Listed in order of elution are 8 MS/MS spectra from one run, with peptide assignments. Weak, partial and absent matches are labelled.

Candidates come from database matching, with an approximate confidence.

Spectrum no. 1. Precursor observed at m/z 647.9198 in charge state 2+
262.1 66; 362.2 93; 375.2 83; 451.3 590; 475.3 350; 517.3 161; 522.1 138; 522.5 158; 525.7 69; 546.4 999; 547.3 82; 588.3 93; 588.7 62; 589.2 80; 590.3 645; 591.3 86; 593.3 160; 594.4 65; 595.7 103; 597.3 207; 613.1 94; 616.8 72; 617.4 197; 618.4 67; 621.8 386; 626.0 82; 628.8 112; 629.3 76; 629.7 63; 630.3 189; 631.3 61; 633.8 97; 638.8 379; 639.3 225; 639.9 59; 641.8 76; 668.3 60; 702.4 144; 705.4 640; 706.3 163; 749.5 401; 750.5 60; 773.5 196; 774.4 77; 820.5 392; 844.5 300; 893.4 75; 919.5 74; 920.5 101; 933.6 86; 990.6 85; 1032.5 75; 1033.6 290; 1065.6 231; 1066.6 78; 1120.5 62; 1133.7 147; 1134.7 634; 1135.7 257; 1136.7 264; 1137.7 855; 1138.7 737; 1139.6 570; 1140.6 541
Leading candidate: [+304.2071]-GLAVGAAK[+304.2071]
Confidence: moderate, 80%
Not ruled out: none of these (very weak, 20%)
Fragment annotation:
262.1 66 unknown; 362.2 93 b1; 375.2 83 y5++; 451.3 590 y1; 475.3 350 b2; 517.3 161 unknown; 522.1 138 unknown; 522.5 158 y2; 525.7 69 unknown; 546.4 999 b3; 547.3 82 b3 isotope; 588.3 93 unknown; 588.7 62 unknown; 589.2 80 unknown; 590.3 645 unknown; 591.3 86 unknown; 593.3 160 y3; 594.4 65 y3 isotope; 595.7 103 unknown; 597.3 207 unknown; 613.1 94 unknown; 616.8 72 unknown; 617.4 197 a4; 618.4 67 unknown; 621.8 386 unknown; 626.0 82 unknown; 628.8 112 unknown; 629.3 76 unknown; 629.7 63 unknown; 630.3 189 unknown; 631.3 61 unknown; 633.8 97 unknown; 638.8 379 precursor-H2O++; 639.3 225 unknown; 639.9 59 unknown; 641.8 76 unknown; 668.3 60 unknown; 702.4 144 b5; 705.4 640 unknown; 706.3 163 unknown; 749.5 401 y5; 750.5 60 y5 isotope; 773.5 196 b6; 774.4 77 b6 isotope; 820.5 392 y6; 844.5 300 b7; 893.4 75 unknown; 919.5 74 unknown; 920.5 101 unknown; 933.6 86 y7; 990.6 85 unknown; 1032.5 75 unknown; 1033.6 290 unknown; 1065.6 231 unknown; 1066.6 78 unknown; 1120.5 62 unknown; 1133.7 147 unknown; 1134.7 634 unknown; 1135.7 257 unknown; 1136.7 264 unknown; 1137.7 855 unknown; 1138.7 737 unknown; 1139.6 570 unknown; 1140.6 541 unknown

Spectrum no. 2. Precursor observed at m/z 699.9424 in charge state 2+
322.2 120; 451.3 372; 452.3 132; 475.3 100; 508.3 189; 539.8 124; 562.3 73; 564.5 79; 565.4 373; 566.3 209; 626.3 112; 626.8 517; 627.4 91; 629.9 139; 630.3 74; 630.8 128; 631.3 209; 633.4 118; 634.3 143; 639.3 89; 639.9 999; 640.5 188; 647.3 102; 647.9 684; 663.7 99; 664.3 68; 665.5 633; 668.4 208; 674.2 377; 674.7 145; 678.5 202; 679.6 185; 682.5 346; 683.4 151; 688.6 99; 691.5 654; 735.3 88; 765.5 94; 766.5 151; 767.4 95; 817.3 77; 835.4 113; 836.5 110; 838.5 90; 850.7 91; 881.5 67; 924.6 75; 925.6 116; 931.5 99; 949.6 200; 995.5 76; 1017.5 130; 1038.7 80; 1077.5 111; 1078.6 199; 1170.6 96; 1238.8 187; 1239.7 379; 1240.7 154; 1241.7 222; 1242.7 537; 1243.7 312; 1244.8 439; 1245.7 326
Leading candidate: [+304.2071]-GLSATTIK[+304.2071]
Confidence: strong, 85%
Not ruled out: none of these (very weak, 15%)
Molecular formula: C50[13C]14H113N11[15N]4O18
Precursor mass error: -2.6 ppm
Protein match: L-fuco-beta-pyranose dehydrogenase (KY5_3860c, A0A291QBD4)
Fragment annotation:
322.2 120 unknown; 451.3 372 y1; 452.3 132 y1 isotope; 475.3 100 b2; 508.3 189 unknown; 539.8 124 unknown; 562.3 73 b3; 564.5 79 y2; 565.4 373 unknown; 566.3 209 unknown; 626.3 112 unknown; 626.8 517 unknown; 627.4 91 unknown; 629.9 139 unknown; 630.3 74 unknown; 630.8 128 unknown; 631.3 209 unknown; 633.4 118 b4; 634.3 143 unknown; 639.3 89 unknown; 639.9 999 unknown; 640.5 188 unknown; 647.3 102 unknown; 647.9 684 unknown; 663.7 99 unknown; 664.3 68 unknown; 665.5 633 y3; 668.4 208 unknown; 674.2 377 unknown; 674.7 145 unknown; 678.5 202 unknown; 679.6 185 unknown; 682.5 346 unknown; 683.4 151 unknown; 688.6 99 unknown; 691.5 654 unknown; 735.3 88 unknown; 765.5 94 unknown; 766.5 151 y4; 767.4 95 y4 isotope; 817.3 77 b6-H2O; 835.4 113 b6; 836.5 110 unknown; 838.5 90 unknown; 850.7 91 unknown; 881.5 67 unknown; 924.6 75 y6; 925.6 116 unknown; 931.5 99 unknown; 949.6 200 unknown; 995.5 76 unknown; 1017.5 130 unknown; 1038.7 80 unknown; 1077.5 111 unknown; 1078.6 199 unknown; 1170.6 96 unknown; 1238.8 187 unknown; 1239.7 379 unknown; 1240.7 154 unknown; 1241.7 222 unknown; 1242.7 537 unknown; 1243.7 312 unknown; 1244.8 439 unknown; 1245.7 326 unknown

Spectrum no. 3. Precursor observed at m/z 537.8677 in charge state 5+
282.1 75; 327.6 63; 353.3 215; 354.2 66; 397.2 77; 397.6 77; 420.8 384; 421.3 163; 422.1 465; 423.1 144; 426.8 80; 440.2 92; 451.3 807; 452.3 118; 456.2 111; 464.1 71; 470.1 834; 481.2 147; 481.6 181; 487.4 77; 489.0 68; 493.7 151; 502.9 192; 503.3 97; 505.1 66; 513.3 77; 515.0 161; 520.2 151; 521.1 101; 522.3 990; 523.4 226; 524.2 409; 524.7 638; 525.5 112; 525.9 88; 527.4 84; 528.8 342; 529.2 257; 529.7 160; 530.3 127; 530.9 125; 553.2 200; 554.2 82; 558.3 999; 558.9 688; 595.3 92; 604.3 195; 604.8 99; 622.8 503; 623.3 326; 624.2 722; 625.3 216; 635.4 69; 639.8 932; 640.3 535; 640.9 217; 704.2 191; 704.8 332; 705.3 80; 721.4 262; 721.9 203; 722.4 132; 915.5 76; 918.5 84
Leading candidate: [+304.2071]-HREDYTTAYEGFAWPRPER
Confidence: very strong, 98%
Molecular formula: C115[13C]7H174N32[15N]2O35
Precursor mass error: -1.3 ppm
Protein match: Acetyl-coenzyme A synthetase (KY5_6513, A0A291QII7)
Fragment annotation:
282.1 75 unknown; 327.6 63 y5++; 353.3 215 unknown; 354.2 66 unknown; 397.2 77 unknown; 397.6 77 unknown; 420.8 384 y6++; 421.3 163 unknown; 422.1 465 b4++; 423.1 144 unknown; 426.8 80 unknown; 440.2 92 unknown; 451.3 807 unknown; 452.3 118 unknown; 456.2 111 unknown; 464.1 71 unknown; 470.1 834 y11+++; 481.2 147 unknown; 481.6 181 unknown; 487.4 77 unknown; 489.0 68 unknown; 493.7 151 unknown; 502.9 192 unknown; 503.3 97 b5++; 505.1 66 unknown; 513.3 77 unknown; 515.0 161 unknown; 520.2 151 unknown; 521.1 101 unknown; 522.3 990 unknown; 523.4 226 unknown; 524.2 409 unknown; 524.7 638 unknown; 525.5 112 unknown; 525.9 88 unknown; 527.4 84 unknown; 528.8 342 unknown; 529.2 257 unknown; 529.7 160 unknown; 530.3 127 unknown; 530.9 125 unknown; 553.2 200 unknown; 554.2 82 unknown; 558.3 999 y9++; 558.9 688 unknown; 595.3 92 unknown; 604.3 195 b7++; 604.8 99 unknown; 622.8 503 y10++; 623.3 326 unknown; 624.2 722 unknown; 625.3 216 unknown; 635.4 69 unknown; 639.8 932 b8++; 640.3 535 unknown; 640.9 217 unknown; 704.2 191 unknown; 704.8 332 y11++; 705.3 80 unknown; 721.4 262 b9++; 721.9 203 unknown; 722.4 132 unknown; 915.5 76 unknown; 918.5 84 unknown

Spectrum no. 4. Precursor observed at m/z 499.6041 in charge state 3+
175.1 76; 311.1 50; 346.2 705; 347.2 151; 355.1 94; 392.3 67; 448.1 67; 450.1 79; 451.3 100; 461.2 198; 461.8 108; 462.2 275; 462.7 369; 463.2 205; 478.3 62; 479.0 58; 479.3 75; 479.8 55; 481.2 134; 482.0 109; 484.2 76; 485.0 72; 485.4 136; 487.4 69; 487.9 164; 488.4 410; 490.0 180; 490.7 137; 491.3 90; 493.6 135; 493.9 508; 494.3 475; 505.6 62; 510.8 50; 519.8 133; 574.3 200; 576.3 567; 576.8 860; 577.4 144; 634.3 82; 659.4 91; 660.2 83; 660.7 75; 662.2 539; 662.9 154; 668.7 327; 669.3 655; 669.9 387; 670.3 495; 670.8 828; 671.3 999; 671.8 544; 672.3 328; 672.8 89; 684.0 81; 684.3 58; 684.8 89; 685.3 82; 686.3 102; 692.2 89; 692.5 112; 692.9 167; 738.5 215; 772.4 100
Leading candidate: unidentified

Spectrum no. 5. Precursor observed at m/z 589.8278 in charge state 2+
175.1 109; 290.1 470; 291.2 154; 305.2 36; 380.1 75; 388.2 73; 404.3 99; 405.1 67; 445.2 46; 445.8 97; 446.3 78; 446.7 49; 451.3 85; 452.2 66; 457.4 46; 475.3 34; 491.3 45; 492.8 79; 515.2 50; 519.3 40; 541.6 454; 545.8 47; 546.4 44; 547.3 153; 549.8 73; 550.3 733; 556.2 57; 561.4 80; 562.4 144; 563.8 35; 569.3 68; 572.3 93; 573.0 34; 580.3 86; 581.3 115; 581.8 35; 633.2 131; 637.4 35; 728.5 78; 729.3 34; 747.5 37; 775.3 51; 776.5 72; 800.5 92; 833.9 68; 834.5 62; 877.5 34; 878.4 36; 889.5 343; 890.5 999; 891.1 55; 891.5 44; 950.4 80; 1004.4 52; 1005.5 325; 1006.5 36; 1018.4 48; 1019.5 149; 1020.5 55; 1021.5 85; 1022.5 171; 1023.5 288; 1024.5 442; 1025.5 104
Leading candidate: no confident match

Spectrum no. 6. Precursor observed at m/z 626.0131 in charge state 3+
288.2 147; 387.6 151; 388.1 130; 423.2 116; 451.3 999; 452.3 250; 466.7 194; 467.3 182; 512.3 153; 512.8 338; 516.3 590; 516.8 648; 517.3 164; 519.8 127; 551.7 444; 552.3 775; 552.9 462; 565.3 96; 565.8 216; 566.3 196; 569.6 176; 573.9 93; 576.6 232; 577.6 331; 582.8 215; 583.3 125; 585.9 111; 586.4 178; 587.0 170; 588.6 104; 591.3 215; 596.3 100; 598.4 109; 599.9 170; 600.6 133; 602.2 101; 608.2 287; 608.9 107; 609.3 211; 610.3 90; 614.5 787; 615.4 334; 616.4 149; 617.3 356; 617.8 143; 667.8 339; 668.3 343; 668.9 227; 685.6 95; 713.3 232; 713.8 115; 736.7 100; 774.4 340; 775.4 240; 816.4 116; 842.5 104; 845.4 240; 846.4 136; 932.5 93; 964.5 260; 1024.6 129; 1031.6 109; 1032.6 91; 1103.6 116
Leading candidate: no peptide assigned

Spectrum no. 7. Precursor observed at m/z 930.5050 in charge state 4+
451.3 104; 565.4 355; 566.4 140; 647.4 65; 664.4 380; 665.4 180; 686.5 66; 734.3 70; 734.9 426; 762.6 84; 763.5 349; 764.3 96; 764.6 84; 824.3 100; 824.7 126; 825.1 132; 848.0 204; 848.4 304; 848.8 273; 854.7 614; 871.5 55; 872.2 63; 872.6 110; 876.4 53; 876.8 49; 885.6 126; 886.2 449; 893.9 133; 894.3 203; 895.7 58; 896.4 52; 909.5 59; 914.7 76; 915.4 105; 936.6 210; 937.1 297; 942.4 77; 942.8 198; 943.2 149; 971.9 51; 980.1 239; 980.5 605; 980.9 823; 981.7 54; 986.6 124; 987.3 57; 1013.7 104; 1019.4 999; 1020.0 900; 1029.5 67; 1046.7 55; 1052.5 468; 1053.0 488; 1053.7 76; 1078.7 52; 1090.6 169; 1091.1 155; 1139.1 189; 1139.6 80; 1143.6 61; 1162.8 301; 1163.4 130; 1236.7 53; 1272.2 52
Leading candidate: no reliable match

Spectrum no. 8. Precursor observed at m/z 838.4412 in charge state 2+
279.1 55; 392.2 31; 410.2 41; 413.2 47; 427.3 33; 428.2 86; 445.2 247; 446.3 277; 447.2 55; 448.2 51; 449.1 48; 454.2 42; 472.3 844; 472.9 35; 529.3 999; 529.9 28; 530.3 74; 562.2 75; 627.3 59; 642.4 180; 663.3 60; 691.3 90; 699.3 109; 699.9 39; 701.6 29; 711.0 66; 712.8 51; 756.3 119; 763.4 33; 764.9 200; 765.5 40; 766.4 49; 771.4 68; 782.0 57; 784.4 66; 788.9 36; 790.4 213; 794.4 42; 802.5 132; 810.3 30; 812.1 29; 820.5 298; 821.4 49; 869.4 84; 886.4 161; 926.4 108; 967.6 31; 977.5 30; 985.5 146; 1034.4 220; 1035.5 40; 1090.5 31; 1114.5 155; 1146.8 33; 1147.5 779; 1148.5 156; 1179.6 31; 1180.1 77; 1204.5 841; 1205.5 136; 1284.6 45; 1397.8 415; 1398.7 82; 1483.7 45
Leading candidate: unassigned

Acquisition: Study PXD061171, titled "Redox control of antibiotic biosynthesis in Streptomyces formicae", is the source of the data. Sample: Streptomyces formicae. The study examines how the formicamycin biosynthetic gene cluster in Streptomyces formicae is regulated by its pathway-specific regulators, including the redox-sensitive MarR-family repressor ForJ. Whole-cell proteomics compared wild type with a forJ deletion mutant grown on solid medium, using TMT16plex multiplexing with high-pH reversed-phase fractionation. Digestion: trypsin. Instrument: Orbitrap Eclipse; fragmentation: CID. Low-resolution MS/MS; allow 0.5 m/z on fragment masses.